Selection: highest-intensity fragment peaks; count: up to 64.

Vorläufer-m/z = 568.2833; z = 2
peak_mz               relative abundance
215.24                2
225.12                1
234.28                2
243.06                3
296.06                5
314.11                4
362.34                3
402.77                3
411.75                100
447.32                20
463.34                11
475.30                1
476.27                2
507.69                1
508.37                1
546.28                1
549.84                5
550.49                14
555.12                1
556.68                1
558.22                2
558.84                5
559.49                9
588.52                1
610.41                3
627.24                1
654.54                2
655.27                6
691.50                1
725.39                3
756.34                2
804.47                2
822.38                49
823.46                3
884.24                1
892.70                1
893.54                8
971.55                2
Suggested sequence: ELAPN(+0.98)FTQSK, probability 0.99
Formula: C50H78N12O18; Theoretical neutral mass: 1134.5557 Da; Protein match: Small ribosomal subunit protein uS3 (rpsC, Q8A482); Position in protein: 211-220; Protein's organism: Bacteroides thetaiotaomicron; Residues the ladder does not order: E1-L2, S9-K10
Fragment annotation:
- 234.28: y2
- 243.06: b2
- 296.06: b3-H2O
- 314.11: b3
- 362.34: y3
- 402.77: y7-H2O++
- 411.75: y7++
- 447.32: y8++
- 463.34: y4
- 559.49: p-H2O++
- 610.41: y5
- 655.27: b6-H2O
- 725.39: y6
- 756.34: b7-H2O
- 804.47: y7-H2O
- 822.38: y7
- 823.46: y7 M+1
- 893.54: y8

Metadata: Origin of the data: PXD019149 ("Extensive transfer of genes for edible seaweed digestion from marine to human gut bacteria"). Sample origin: Bacteroides thetaiotaomicron. Cells harvested in mid-exponential phase; soluble proteome by sonication, then SDS-PAGE with 10 gel slices and trypsin digestion; nano-UPLC C18 reversed-phase on LTQ-Orbitrap. Sample conditions: strain: 3731. Digest: trypsin. MS2 spectra: CID, acquired on LTQ Orbitrap Classic. Fragment masses are of low resolution, good to about 0.5 m/z.